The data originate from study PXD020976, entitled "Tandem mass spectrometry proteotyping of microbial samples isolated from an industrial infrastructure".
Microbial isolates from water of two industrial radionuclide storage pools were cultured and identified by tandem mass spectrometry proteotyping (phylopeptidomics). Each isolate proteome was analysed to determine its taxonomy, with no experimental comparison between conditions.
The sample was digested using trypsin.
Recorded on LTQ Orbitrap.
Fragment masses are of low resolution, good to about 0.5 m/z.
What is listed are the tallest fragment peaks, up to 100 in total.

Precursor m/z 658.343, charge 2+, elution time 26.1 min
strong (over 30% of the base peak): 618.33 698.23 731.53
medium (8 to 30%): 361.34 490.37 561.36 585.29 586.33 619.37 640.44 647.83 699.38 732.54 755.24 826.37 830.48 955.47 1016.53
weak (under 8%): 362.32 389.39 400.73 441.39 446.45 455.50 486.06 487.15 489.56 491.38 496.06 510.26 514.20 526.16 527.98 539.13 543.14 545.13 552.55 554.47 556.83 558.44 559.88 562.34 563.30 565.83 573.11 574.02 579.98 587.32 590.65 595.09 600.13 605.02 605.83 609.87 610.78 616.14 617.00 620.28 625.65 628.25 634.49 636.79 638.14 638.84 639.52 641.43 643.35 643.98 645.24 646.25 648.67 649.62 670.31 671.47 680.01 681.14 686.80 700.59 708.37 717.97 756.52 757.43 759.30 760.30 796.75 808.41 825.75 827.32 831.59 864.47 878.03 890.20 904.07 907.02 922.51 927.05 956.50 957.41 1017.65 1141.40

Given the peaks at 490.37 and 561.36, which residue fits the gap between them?
Delta = 70.99; match: alanine (A) (residue mass 71.04).

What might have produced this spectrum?
GLEWVLGAEWR (99%)

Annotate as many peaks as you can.
* 361.34 = y2
* 362.32 = y2 iso1
* 490.37 = y3
* 491.38 = y3 iso1
* 561.36 = y4
* 562.34 = y4 iso1
* 585.29 = b5
* 586.33 = b5 iso1
* 618.33 = y5
* 619.37 = y5 iso1
* 698.23 = b6
* 699.38 = b6 iso1
* 731.53 = y6
* 732.54 = y6 iso1
* 755.24 = b7
* 826.37 = b8
* 827.32 = b8 iso1
* 830.48 = y7
* 831.59 = y7 iso1
* 955.47 = b9
* 956.50 = b9 iso1
* 1016.53 = y8
* 1017.65 = y8 iso1

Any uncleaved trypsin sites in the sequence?
Missed sites: 0.